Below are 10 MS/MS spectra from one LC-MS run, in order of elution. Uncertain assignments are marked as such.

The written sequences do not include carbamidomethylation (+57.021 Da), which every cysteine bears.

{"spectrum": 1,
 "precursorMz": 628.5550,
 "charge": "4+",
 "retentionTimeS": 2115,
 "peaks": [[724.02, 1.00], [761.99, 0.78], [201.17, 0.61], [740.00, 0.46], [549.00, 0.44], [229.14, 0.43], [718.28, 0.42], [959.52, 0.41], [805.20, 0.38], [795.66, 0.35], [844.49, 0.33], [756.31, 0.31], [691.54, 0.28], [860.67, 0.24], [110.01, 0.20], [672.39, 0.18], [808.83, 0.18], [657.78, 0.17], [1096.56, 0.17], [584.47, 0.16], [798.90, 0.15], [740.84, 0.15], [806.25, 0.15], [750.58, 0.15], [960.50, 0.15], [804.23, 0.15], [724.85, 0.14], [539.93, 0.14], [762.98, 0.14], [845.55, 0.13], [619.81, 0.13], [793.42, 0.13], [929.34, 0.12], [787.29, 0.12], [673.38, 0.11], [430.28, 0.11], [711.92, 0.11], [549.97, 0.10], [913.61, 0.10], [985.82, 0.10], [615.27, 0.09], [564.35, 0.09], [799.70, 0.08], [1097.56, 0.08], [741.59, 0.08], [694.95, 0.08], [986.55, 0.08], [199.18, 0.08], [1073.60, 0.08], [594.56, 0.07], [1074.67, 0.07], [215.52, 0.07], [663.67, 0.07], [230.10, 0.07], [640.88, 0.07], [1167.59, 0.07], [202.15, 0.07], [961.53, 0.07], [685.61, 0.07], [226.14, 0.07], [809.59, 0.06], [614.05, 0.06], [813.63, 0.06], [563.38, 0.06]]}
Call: VENPTNHIQPTLAHN[Deamidated]GDAGNPASR
Chance of being right: 0.95
Modifications: deamidation on N15; Chemical formula: C104H163N35O38; Intensity explained: 61%; Protein: Uncharacterized protein (TGME49_225690, S8G5U5); Position in protein: 184-207; Species: Toxoplasma gondii
Matched peaks: immonium H = 110.01, a(2) = 201.17, b(2) = 229.14, y(4) = 430.28, y(11)^2 = 549.00, y(12)^2 = 584.47, y(18)^3 = 619.81, y(13)^2 = 640.88, y(19)^3 = 657.78, y(7) = 672.39, y(14)^2 = 691.54, y(21)^3 = 724.02, y(15)^2 = 740.00, y(22)^3 = 761.99, y(16)^2 = 804.23, y(23)^3 = 805.20, y(9) = 844.49, y(9) isotope = 845.55, y(17)^2 = 860.67, y(18)^2 = 929.34, y(10) = 959.52, y(10) isotope = 960.50, y(11) = 1096.56, y(11) isotope = 1097.56, y(12) = 1167.59

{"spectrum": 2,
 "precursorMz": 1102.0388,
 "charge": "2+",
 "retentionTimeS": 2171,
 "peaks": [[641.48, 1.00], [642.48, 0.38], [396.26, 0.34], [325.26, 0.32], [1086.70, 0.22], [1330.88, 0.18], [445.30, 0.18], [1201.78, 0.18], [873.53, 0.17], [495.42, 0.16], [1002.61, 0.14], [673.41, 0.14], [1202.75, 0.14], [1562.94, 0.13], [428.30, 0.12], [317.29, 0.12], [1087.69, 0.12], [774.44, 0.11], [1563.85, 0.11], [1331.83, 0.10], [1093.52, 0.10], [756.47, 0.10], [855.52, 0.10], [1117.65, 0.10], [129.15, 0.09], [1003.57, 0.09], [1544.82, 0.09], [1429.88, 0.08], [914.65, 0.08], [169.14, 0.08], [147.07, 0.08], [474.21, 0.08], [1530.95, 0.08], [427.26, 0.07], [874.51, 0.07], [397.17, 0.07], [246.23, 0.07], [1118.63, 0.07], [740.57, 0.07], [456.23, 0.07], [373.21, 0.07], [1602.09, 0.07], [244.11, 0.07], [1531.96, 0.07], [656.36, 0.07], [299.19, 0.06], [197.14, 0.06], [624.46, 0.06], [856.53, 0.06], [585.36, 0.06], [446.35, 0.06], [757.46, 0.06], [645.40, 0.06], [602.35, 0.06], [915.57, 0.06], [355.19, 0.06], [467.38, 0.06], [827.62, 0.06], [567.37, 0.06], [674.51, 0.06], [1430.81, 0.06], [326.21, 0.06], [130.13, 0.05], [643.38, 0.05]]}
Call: KDETQATVEN[Deamidated]GDSSVPVQAVK
Chance of being right: 0.98
Modifications: deamidation on N10; Chemical formula: C91H151N25O38; Intensity explained: 76%; Protein: Inner membrane complex protein 22 (TGME49_316340, A0A125YHU0); Position in protein: 22-42; Species: Toxoplasma gondii
Matched peaks: y(1)-18 = 129.15, y(1) = 147.07, b(2) = 244.11, y(2) = 246.23, y(3) = 317.29, b(3)-18 = 355.19, b(3) = 373.21, y(4)-17 = 428.30, y(4) = 445.30, b(4)-18 = 456.23, b(4) = 474.21, b(5)-17 = 585.36, b(5) = 602.35, y(6)-17 = 624.46, y(6) = 641.48, y(6) isotope = 642.48, a(6) = 645.40, b(6)-17 = 656.36, b(6) = 673.41, b(6) isotope = 674.51, y(7) = 740.57, b(7)-18 = 756.47, b(7) = 774.44, y(8) = 827.62, b(8)-18 = 855.52, b(8) = 873.53, b(8) isotope = 874.51, y(9) = 914.65, y(9) isotope = 915.57, b(9) = 1002.61, b(9) isotope = 1003.57, y(11) = 1086.70, y(11) isotope = 1087.69, b(10) = 1117.65, b(10) isotope = 1118.63, y(12) = 1201.78, y(12) isotope = 1202.75, y(13) = 1330.88, y(13) isotope = 1331.83, y(14) = 1429.88, y(14) isotope = 1430.81, y(15) = 1530.95, y(15) isotope = 1531.96, b(15)-18 = 1544.82, b(15) = 1562.94, b(15) isotope = 1563.85

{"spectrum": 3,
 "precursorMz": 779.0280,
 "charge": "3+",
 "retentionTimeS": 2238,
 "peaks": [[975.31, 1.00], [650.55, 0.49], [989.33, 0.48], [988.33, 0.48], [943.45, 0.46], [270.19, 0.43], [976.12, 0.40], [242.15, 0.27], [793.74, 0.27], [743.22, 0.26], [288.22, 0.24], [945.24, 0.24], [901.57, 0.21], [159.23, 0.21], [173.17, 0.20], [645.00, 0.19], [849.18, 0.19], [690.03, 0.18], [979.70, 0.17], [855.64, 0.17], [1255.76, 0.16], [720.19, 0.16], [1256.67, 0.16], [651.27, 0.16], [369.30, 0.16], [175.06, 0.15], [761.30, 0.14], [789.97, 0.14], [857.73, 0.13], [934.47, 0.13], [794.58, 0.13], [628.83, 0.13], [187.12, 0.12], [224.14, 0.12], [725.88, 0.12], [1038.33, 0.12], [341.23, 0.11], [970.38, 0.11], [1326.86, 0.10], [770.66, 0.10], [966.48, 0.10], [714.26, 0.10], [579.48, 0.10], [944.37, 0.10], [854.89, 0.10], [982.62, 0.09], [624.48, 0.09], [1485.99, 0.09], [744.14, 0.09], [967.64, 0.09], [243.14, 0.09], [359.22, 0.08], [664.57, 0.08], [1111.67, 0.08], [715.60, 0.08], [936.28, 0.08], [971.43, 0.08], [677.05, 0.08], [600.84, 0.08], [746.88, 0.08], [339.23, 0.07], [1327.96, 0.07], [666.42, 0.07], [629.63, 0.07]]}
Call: SVTVPGSEGAM[Oxidation]TMTN[Deamidated]GHSQTVAR
Chance of being right: 0.95
Modifications: oxidation on M11 and deamidation on N15; Chemical formula: C93H155N29O37S2; Intensity explained: 36%; Protein: ATP synthase, putative (TGME49_226000, A0A125YRE3); Position in protein: 64-86; Species: Toxoplasma gondii
Matched peaks: a(2) = 159.23, y(3)^2 = 173.17, y(1) = 175.06, b(2) = 187.12, b(3)-18 = 270.19, b(3) = 288.22, a(4) = 359.22, b(4)-18 = 369.30, y(19)^3 = 650.55, y(13)^2 = 725.88, y(14)^2 = 761.30, y(15)^2 = 789.97, y(8) = 855.64, b(19)^2 = 945.24, y(9) = 970.38, y(9) isotope = 971.43, y(19)^2 = 975.31

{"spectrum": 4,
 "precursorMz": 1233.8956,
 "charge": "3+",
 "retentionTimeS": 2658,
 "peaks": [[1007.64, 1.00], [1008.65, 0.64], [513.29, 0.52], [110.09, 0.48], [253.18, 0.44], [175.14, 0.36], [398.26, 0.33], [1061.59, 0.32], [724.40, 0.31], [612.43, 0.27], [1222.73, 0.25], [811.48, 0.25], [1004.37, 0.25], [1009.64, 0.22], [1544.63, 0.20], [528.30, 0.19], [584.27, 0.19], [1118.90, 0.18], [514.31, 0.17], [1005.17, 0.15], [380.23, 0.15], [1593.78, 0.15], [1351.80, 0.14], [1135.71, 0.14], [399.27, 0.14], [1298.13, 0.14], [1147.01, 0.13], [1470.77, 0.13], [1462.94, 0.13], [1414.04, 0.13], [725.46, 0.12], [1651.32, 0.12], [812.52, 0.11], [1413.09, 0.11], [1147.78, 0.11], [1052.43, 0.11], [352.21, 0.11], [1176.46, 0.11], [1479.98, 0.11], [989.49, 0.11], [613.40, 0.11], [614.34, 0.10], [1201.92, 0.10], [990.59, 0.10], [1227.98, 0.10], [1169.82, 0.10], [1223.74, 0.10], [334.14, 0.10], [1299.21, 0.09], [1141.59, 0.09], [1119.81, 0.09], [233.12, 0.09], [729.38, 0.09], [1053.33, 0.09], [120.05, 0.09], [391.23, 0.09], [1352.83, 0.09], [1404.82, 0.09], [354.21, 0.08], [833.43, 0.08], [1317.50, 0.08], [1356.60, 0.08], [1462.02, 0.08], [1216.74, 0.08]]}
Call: FLHDVFDDDNEDDNPSN[Deamidated]TKQESKPVSPVHTDR via the M+1 peak
Chance of being right: 0.55
Lower-ranked matches: FLHDVFDDDNEDDN[Deamidated]PSNTKQESKPVSPVHTDR via the M+1 peak, probability 0.25; FLHDVFDDDNEDDNPSNTKQ[Deamidated]ESKPVSPVHTDR via the M+1 peak, probability 0.10
Protein: Alpha-galactosidase (TGME49_254880, S8FD94); Position in protein: 71-102; Species: Toxoplasma gondii
Matched peaks under the best match: immonium H = 110.09, immonium F = 120.05, y(1) = 175.14, b(6)^2 or b(3)-18 = 380.23, y(3) = 391.23, b(3) = 398.26, b(4) = 513.29, b(4) isotope = 514.31, y(4) = 528.30, b(5) = 612.43, b(5) isotope = 613.40, y(6) = 724.40, y(6) isotope = 725.46, y(7) = 811.48, y(7) isotope = 812.52, b(8) = 989.49, y(9) = 1007.64, y(9) isotope = 1008.65, y(19)^2 = 1061.59, y(10) = 1135.71, y(30)^3 = 1147.01, y(21)^2 = 1176.46, y(11) = 1222.73, y(11) isotope = 1223.74, p-18^3 = 1227.98, y(23)^2 = 1298.13, y(12) = 1351.80, y(12) isotope = 1352.83, y(25)^2 = 1413.09, y(26)^2 = 1470.77, y(27)^2 = 1544.63, y(28)^2 = 1593.78, y(29)^2 = 1651.32

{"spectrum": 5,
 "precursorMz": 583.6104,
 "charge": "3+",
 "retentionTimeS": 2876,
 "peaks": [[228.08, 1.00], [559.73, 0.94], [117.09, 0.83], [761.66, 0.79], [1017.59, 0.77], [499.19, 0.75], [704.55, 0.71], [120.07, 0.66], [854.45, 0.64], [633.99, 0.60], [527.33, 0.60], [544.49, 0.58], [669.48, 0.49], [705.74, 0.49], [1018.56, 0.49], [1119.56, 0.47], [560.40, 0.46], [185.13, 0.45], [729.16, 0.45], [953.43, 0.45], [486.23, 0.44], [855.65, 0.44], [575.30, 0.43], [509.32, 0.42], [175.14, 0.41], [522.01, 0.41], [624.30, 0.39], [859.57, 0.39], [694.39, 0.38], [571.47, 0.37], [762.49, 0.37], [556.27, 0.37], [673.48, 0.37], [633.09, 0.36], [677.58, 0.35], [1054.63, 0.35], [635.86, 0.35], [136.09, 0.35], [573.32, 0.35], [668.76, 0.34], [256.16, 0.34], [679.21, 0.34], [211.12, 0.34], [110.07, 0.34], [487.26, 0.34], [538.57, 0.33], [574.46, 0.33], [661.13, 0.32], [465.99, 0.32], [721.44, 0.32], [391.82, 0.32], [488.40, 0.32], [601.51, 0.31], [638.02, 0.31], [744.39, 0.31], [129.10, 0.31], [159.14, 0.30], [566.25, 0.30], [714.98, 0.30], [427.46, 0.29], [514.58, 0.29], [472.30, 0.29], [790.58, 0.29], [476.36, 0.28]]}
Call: VQLAAFTYCEDM[Oxidation]KR via the M+1 peak
Chance of being right: 0.99
Modifications: oxidation on M12; Chemical formula: C75H118N20O24S2; Intensity explained: 28%; Protein: Uncharacterized protein (TGME49_235340, S8EWI7); Position in protein: 320-333; Species: Toxoplasma gondii
Matched peaks: immonium F = 120.07, immonium Y = 136.09, y(1) = 175.14, b(2) = 228.08, y(6)^2 = 427.46, y(7)^2 = 509.32, y(8)^2 = 559.73, y(10)^2 = 668.76, y(5) = 694.39, y(11)^2 = 704.55, y(6) = 854.45, y(7) = 1017.59, y(7) isotope = 1018.56, b(9) = 1054.63

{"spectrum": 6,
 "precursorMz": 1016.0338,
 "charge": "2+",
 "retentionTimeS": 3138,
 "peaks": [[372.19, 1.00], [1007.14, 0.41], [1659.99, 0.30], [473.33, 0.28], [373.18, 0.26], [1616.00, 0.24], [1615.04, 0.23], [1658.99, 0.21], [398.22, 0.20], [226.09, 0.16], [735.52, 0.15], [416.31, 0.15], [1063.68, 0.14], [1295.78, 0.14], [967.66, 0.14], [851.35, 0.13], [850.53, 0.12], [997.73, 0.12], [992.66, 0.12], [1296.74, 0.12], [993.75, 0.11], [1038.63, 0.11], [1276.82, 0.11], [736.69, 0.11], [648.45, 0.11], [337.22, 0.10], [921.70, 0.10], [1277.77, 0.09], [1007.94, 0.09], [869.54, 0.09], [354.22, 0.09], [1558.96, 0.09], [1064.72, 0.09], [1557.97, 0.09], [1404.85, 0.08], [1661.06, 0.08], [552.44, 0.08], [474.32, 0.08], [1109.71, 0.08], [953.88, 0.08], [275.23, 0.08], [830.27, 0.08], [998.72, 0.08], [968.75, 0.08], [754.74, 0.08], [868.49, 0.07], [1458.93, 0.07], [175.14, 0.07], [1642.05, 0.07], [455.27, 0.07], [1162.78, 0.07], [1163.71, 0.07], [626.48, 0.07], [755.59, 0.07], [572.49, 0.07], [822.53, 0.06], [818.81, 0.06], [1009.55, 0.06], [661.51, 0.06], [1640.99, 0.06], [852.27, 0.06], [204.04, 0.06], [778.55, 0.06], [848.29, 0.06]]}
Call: KGETPLQNVAAADYVTPQK via the M+1 peak
Chance of being right: 0.99
Modifications: none; Chemical formula: C89H144N24O30; Intensity explained: 63%; Protein: Cytochrome c oxidase polypeptide II (TGME49_310470, A0A125YMT5); Position in protein: 48-66; Species: Toxoplasma gondii
Matched peaks: y(2) = 275.23, y(3) = 372.19, y(3) isotope = 373.18, b(4)-18 = 398.22, b(4) = 416.31, y(4)-18 = 455.27, y(4) = 473.33, y(4) isotope = 474.32, y(5) = 572.49, b(6) = 626.48, b(13)^2 = 648.45, y(6) = 735.52, b(16)^2 = 830.27, y(7) or b(8)-18 = 850.53, b(8) = 868.49, y(8) = 921.70, b(9) = 967.66, b(9) isotope = 968.75, y(9) = 992.66, b(10) = 1038.63, y(10) = 1063.68, y(10) isotope = 1064.72, b(11) = 1109.71, y(12) = 1276.82, b(13) = 1295.78, b(13) isotope = 1296.74, y(13) = 1404.85, b(14) = 1458.93, b(15) = 1557.97, b(15) isotope = 1558.96, y(15) = 1615.04, y(15) isotope = 1616.00, b(16)-18 = 1640.99, b(16)-17 = 1642.05, b(16) = 1658.99

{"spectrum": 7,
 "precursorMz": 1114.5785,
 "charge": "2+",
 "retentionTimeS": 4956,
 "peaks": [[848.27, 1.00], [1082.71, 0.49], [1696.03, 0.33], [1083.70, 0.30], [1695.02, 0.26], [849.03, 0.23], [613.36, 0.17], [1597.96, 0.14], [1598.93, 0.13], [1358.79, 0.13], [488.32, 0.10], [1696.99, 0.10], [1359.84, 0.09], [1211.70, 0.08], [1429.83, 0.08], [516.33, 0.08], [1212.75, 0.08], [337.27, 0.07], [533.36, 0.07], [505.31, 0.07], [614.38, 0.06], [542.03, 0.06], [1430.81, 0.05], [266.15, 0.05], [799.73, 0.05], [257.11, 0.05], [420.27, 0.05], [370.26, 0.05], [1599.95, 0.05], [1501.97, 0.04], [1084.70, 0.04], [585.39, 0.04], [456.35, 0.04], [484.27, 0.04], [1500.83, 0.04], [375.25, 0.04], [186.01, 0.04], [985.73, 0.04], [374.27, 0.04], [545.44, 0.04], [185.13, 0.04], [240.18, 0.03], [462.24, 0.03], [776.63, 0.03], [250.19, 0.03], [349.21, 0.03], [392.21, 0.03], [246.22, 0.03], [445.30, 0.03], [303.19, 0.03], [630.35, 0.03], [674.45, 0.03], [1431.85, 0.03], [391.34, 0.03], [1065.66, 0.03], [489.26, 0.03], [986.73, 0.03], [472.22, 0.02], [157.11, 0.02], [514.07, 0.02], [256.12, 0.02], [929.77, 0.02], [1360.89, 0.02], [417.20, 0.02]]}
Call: LAANYPPAAFEPPLTEAVEAR via the M+1 peak
Chance of being right: 0.99
Modifications: none; Chemical formula: C102H155N25O31; Intensity explained: 75%; Protein: PH domain-containing protein (TGME49_208340, S8GKP6); Position in protein: 566-586; Species: Toxoplasma gondii
Matched peaks: b(2) = 185.13, y(2) = 246.22, b(3) = 256.12, b(4) = 370.26, y(3) = 375.25, y(4)-18 = 456.35, a(5) = 505.31, b(5)-17 = 516.33, b(5) = 533.36, y(10)^2 = 542.03, y(5) = 545.44, b(6)-17 = 613.36, b(6)-17 isotope = 614.38, b(6) = 630.35, y(6) = 674.45, y(15)^2 = 799.73, y(16)^2 = 848.27, y(17)^2 = 929.77, y(9) = 985.73, y(10)-17 = 1065.66, y(10) = 1082.71, y(10) isotope = 1083.70, y(11) = 1211.70, y(11) isotope = 1212.75, y(12) = 1358.79, y(12) isotope = 1359.84, y(13) = 1429.83, y(13) isotope = 1430.81, y(14) = 1500.83, y(14) isotope = 1501.97, y(15) = 1597.96, y(15) isotope = 1598.93, y(16) = 1695.02, y(16) isotope = 1696.03

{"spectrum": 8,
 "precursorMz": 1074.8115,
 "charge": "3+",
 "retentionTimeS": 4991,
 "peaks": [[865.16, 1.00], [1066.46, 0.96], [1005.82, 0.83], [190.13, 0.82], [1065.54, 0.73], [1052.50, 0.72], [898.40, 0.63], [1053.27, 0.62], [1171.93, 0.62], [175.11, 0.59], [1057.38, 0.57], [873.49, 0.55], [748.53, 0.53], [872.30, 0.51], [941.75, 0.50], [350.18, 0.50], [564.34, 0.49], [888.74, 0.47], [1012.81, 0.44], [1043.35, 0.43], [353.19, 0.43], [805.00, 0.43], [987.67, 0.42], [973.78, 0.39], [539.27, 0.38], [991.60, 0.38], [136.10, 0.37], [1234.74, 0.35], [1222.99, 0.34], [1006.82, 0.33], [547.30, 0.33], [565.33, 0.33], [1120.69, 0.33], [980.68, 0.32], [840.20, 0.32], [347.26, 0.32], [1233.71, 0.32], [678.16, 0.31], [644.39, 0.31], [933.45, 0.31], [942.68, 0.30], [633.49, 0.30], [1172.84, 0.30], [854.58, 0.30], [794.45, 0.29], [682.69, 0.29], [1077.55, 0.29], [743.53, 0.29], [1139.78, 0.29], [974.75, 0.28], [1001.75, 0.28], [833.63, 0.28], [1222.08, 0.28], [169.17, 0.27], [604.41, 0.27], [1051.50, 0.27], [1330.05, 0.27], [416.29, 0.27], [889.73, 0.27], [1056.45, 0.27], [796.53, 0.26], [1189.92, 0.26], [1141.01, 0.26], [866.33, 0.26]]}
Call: DWGGMCATGM[Oxidation]QQSPVDLHIEGLQEPEYR via the M+2 peak
Chance of being right: 0.90
Lower-ranked matches: DWGGM[Oxidation]CATGMQQSPVDLHIEGLQEPEYR via the M+2 peak, probability 0.05
Too few site-determining ions to place the modification firmly.
Modifications: oxidation on M10; Chemical formula: C136H206N38O47S3; Intensity explained: 23%; Protein: Alpha-carbonic anhydrase domain-containing protein (TGME49_297070, S8FBC4); Position in protein: 129-156; Species: Toxoplasma gondii
Matched peaks under the best match: immonium Y = 136.10, y(1) = 175.11, b(4) = 416.29, b(5) = 547.30, y(4) = 564.34, y(15)^2 = 898.40, y(16)^2 = 941.75, y(8) = 991.60, y(17)^2 = 1005.82, y(9) = 1120.69, y(20)^2 = 1171.93, y(21)^2 = 1222.08, y(10) = 1233.71

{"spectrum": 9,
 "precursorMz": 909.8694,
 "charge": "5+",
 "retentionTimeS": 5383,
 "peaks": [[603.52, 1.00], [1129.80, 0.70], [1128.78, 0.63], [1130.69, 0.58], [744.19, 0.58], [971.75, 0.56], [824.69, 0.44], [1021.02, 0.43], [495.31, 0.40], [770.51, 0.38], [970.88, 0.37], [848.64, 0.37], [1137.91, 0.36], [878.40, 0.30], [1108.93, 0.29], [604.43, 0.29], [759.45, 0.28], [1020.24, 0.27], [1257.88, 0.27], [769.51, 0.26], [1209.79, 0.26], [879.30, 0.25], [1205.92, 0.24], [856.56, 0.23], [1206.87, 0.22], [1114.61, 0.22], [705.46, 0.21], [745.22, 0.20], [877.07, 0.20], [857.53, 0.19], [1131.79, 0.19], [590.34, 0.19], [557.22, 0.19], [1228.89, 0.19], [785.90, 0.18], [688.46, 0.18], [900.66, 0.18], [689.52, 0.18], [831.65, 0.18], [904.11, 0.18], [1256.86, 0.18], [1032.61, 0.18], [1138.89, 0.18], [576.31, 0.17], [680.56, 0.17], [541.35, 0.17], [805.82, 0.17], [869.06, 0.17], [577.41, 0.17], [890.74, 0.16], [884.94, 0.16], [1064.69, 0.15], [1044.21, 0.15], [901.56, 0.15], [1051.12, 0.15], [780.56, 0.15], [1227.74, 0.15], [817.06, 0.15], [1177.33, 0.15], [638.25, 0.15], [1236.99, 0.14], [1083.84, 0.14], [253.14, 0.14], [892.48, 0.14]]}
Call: HDLEPLPPSISFRPHHNLADPVYYDM[Oxidation]PPSPPYPAPPLLLK via the M+1 peak
Chance of being right: 0.90
Modifications: oxidation on M26; Chemical formula: C214H315N51O57S; Intensity explained: 30%; Protein: Bax inhibitor 1, related protein (TGME49_255895, S8F3E8); Position in protein: 125-164; Species: Toxoplasma gondii
Matched peaks: b(2) = 253.14, b(4) = 495.31, y(11)^2 = 603.52, y(6) = 680.56, b(6) = 705.46, y(14)^2 = 744.19, y(8)-17 = 831.65, y(8) = 848.64, y(10) = 1108.93, b(20)-18^2 = 1128.78, b(20)^2 = 1137.91, b(21)-18^2 = 1177.33, y(11) = 1205.92, y(11) isotope = 1206.87

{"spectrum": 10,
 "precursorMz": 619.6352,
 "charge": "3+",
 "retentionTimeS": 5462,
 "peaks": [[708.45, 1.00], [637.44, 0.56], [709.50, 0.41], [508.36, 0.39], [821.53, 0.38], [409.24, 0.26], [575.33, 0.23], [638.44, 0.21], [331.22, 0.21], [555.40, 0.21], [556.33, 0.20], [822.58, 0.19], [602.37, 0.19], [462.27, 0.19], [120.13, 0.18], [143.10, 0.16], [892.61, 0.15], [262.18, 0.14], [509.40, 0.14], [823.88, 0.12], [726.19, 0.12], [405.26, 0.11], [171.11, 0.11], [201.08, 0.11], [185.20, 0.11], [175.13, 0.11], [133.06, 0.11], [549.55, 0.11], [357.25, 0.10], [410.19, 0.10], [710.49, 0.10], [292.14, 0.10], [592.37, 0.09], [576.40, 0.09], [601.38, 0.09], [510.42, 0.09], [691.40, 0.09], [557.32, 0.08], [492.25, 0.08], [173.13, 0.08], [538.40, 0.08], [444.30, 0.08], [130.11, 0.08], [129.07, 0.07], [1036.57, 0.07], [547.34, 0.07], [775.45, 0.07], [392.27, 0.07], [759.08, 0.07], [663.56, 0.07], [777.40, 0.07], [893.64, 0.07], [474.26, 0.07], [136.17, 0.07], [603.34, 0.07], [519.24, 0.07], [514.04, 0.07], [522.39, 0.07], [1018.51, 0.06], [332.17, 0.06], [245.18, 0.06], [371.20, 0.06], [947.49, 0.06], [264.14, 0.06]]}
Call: AVCMISN[Deamidated]STAIAEVFSR
Chance of being right: 0.90
Modifications: deamidation on N7; Chemical formula: C78H129N21O27S2; Intensity explained: 65%; Protein: Tubulin alpha chain (P10873); Position in protein: 374-390; Species: Toxoplasma gondii
Matched peaks: immonium F = 120.13, a(2) = 143.10, b(2) = 171.11, y(1) = 175.13, y(2)-17 = 245.18, y(2) = 262.18, b(3) = 331.22, y(3)-17 = 392.27, y(3) = 409.24, y(3) isotope = 410.19, b(4)-18 = 444.30, b(4) = 462.27, b(9)-18^2 = 474.26, y(4) = 508.36, y(4) isotope = 509.40, a(5) = 547.34, b(5) = 575.33, b(5) isotope = 576.40, y(5) = 637.44, y(5) isotope = 638.44, y(6)-17 = 691.40, y(6) = 708.45, y(6) isotope = 709.50, b(7) = 777.40, y(7) = 821.53, y(7) isotope = 822.58, y(8) = 892.61, b(9)-18 = 947.49, b(10)-18 = 1018.51, b(10) = 1036.57

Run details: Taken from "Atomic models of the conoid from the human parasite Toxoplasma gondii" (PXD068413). The sample was prepared from Toxoplasma gondii. For digestion, trypsin was used. Acquisition was done on Orbitrap Eclipse. Fragment tolerance: 0.5 m/z.